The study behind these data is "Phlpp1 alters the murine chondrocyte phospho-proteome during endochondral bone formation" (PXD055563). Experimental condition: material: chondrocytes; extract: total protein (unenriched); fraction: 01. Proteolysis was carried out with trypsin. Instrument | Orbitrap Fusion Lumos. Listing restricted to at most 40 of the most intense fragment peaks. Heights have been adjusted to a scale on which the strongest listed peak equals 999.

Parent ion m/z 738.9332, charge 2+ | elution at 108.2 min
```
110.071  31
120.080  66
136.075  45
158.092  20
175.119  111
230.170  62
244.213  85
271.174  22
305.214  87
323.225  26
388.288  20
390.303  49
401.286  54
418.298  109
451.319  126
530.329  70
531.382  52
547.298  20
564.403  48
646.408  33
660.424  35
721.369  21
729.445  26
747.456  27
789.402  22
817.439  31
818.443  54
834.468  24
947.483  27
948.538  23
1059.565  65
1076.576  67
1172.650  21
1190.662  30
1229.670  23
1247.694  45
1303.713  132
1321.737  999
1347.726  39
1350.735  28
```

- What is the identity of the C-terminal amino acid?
  R, that is, arginine.

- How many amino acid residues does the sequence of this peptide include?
  Its length is 10 residues.

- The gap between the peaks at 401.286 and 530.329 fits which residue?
  The step is 129.043; glutamate (E) has residue mass 129.043 and matches it.

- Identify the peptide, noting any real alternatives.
  - (tmtpro)-LIESAEELIR [0.99]

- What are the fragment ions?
  158.09 y1-NH3; 175.12 y1; 271.17 y2-NH3; 305.21 tag ion; 390.30 a1; 401.29 y3; 418.30 b1; 530.33 y4; 531.38 b2; 660.42 b3; 729.45 b4-H2O; 747.46 b4; 817.44 y7; 1059.57 y9; 1076.58 b7

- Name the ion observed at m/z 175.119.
  mz=175.119; ion=y1; description=the last residue (R), charge 1+